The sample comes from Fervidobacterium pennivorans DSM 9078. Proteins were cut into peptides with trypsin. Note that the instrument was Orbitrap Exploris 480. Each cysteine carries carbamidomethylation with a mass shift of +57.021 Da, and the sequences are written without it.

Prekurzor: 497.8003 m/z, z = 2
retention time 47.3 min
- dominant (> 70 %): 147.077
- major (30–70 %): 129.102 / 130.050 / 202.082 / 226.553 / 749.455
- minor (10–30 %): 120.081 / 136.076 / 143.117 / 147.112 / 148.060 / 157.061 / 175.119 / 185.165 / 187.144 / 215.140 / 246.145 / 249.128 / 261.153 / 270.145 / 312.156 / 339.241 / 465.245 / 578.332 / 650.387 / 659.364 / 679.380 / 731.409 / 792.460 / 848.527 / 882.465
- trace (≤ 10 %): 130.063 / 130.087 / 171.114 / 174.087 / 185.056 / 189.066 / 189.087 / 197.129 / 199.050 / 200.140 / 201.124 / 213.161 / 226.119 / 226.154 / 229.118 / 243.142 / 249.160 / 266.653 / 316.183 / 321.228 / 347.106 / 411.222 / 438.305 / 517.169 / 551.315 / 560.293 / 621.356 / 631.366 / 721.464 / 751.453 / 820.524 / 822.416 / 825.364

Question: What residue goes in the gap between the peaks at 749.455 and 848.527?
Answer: Observed difference: 99.072. Matching residue: valine (V). Residue mass: 99.068.

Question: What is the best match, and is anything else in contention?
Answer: KPLPDVVVQ - 0.99

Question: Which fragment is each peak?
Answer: 130.050 [y1-NH3]; 147.077 [y1]; 226.154 [b2]; 229.118 [y2-NH3]; 246.145 [y2]; 312.156 [internal PDV]; 321.228 [b3-H2O]; 339.241 [b3]; 411.222 [internal PDVV]; 551.315 [b5]; 621.356 [internal PLPDVV]; 650.387 [b6]; 721.464 [a7]; 749.455 [b7]; 820.524 [a8]; 848.527 [b8]

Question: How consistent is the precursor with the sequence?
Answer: Expected m/z 497.8002; deviation +0.2 ppm.

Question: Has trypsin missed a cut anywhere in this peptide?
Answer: The peptide contains none.